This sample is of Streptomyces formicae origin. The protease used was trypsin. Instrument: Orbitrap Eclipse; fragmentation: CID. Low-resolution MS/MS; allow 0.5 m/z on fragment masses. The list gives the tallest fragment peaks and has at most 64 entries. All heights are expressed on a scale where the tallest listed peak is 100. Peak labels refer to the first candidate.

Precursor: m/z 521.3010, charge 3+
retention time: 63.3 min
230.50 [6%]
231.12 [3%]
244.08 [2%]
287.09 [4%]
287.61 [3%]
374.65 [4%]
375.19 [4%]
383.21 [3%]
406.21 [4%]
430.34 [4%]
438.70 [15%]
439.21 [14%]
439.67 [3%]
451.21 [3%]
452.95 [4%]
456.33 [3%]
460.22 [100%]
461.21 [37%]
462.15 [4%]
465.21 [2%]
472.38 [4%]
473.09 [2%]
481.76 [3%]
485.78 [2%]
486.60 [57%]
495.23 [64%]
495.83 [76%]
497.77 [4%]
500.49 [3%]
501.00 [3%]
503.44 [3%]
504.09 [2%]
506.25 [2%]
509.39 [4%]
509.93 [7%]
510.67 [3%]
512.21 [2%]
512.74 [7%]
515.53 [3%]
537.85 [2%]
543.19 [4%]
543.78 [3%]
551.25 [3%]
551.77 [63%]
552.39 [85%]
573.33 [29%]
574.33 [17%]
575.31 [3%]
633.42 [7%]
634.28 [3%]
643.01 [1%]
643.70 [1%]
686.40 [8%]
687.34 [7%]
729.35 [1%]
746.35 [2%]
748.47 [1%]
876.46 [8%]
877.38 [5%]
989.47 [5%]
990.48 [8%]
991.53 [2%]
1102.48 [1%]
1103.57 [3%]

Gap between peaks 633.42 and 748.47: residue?
The spacing comes out at 115.05. That corresponds to aspartate (D), residue mass 115.03.

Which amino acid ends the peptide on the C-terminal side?
The residue is arginine (R).

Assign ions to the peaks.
{"y5^2": 287.09, "b1": 406.21, "b5^2": 438.70, "y4": 460.22, "y4 M+1": 461.21, "y8^2": 465.21, "b6-H2O^2": 486.60, "b6^2": 495.23, "b7^2": 551.77, "y5": 573.33, "b3": 633.42, "b3 M+1": 634.28, "y6": 686.40, "b4": 748.47, "b5": 876.46, "b5 M+1": 877.38, "b6": 989.47}

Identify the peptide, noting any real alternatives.
  (tmtpro)-TINDQLIPTSR (confidence 0.99)

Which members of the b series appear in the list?
b1, b3, b4, b5, b6 and b7.

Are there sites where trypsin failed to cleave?
No site was missed.